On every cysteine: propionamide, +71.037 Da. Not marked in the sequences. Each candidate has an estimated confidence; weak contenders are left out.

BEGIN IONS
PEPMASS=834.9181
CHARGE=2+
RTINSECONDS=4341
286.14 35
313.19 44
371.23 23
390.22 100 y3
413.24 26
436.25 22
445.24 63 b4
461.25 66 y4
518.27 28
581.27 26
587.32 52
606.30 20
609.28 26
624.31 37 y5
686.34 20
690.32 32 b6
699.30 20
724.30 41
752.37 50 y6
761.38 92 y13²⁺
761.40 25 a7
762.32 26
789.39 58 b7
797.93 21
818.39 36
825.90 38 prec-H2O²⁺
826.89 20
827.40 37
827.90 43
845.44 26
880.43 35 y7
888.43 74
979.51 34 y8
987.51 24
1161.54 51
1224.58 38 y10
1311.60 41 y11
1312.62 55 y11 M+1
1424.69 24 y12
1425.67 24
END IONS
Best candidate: FPLSCAVQQYAWGK [0.99]
Mods: only the fixed ones
Molecular formula: C78H113N19O20S
Monoisotopic mass: 1667.8130 Da
Precursor error: +5.2 ppm
Cleavages seen: 10 of 13
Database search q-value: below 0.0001
Specificity: one end was not made by the enzyme
Order not fixed by the main ion series: C5-A6, W12-K14

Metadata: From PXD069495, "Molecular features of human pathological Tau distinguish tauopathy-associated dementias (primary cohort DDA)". Origin (species): Homo sapiens. The sample: material: cerebral cortex; clinical group: chronic traumatic encephalopathy; extract: sarkosyl-insoluble fraction. Digestion of the proteins employed trypsin. MS used: timsTOF Pro.